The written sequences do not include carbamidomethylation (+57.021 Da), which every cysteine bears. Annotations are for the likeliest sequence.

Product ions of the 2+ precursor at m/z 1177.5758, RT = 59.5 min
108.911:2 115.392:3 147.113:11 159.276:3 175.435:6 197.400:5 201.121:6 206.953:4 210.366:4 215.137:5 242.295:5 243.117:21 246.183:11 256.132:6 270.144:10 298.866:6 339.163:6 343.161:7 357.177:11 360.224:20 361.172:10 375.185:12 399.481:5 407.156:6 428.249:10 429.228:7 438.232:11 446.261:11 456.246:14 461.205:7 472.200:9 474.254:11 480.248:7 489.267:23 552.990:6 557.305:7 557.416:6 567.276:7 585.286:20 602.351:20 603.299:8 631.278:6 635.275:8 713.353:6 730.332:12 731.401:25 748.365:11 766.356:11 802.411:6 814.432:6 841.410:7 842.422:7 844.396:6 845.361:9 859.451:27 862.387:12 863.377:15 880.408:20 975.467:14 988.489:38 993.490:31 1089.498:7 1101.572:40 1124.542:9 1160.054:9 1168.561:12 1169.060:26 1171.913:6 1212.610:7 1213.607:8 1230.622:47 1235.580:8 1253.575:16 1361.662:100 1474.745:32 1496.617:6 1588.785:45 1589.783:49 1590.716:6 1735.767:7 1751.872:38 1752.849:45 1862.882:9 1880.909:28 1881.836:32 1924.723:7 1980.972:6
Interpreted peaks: 147.113 -> y1 | 201.121 -> b2 | 246.183 -> y2 | 270.144 -> b3-H2O | 343.161 -> internal ENV | 357.177 -> b4-H2O | 360.224 -> y3 | 361.172 -> internal SSSV | 375.185 -> b4 | 407.156 -> internal EYN | 446.261 -> a5 | 456.246 -> b5-H2O | 474.254 -> b5 | 489.267 -> y4 | 585.286 -> b6-H2O | 602.351 -> y5 | 603.299 -> b6 | 731.401 -> y6 | 748.365 -> b7-H2O | 766.356 -> b7 | 842.422 -> y7-NH3 | 859.451 -> y7 | 862.387 -> b8-H2O | 863.377 -> b8-NH3 | 880.408 -> b8 | 975.467 -> b9-H2O | 988.489 -> y8 | 993.490 -> b9 | 1101.572 -> y9 | 1124.542 -> b10 | 1168.561 -> precursor-H2O(2+) | 1169.060 -> precursor-NH3(2+) | 1212.610 -> y10-H2O | 1213.607 -> y10-NH3 | 1230.622 -> y10 | 1235.580 -> b11-H2O | 1253.575 -> b11 | 1361.662 -> y11 | 1474.745 -> y12 | 1588.785 -> y13 | 1589.783 -> y13 M+1 | 1735.767 -> b15-NH3 | 1751.872 -> y14 | 1862.882 -> y15-H2O | 1880.909 -> y15
Potential peptides:
- LSSSVEYNIMELEQELENVK, probability 99%
PTMs: none; Calculated monoisotopic mass: 2353.1359 Da; Mass error: +0.5 ppm; Matched intensity: 72%; Bond coverage: 17 of 19; Observed mass: 2353.137 Da; Stretches of unproven order: L1-S2

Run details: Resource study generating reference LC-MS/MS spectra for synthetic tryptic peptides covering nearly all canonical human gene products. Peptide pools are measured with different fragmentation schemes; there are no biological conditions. Sample details: run type: standard. Fragmentation by HCD. No biological sample was used; the peptides were synthesised.